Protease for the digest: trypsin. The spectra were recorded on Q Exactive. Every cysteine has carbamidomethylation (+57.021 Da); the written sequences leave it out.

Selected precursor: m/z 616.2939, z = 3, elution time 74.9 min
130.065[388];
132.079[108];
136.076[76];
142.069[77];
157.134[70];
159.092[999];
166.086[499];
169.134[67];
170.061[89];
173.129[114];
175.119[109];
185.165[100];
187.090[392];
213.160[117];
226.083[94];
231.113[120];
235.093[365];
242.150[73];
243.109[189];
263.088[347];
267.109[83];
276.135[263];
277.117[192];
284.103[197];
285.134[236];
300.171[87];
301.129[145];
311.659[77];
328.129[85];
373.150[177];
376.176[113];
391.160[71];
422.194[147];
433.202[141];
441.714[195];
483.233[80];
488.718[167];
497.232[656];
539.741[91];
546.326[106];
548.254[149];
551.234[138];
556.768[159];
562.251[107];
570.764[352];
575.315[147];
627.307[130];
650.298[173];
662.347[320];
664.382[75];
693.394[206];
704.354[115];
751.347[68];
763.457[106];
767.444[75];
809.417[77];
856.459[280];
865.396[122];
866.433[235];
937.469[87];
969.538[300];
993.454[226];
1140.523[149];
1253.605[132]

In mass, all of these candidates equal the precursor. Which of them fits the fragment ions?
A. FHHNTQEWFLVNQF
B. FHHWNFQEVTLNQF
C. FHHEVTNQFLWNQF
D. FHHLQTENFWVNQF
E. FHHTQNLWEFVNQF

Choice C (FHHEVTNQFLWNQF). Number of matched b and y ions: 3 for A, 3 for B, 14 for C, 3 for D and 3 for E.

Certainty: firm
Fragment matches: 159.092 immonium W; 166.086 y1; 243.109 int. NQ; 267.109 int. HE; 276.135 y2-H2O; 277.117 y2-NH3; 285.134 b2; 300.171 int. LW; 301.129 int. WN; 376.176 b6^2+; 391.160 y3-NH3; 422.194 b3; 433.202 b7^2+; 488.718 b8-NH3^2+; 497.232 b8^2+; 551.234 b4; 562.251 b9-NH3^2+; 570.764 b9^2+; 627.307 b10^2+; 751.347 b6; 865.396 b7; 993.454 b8; 1140.523 b9; 1253.605 b10
Probably mixed in: IGAVHSVVFAGFSSEALR [z=3] - 175.119 y1; 242.150 b3; 575.315 y5; 662.347 y6; 664.382 b7; 809.417 y7; 866.433 y8; 937.469 y9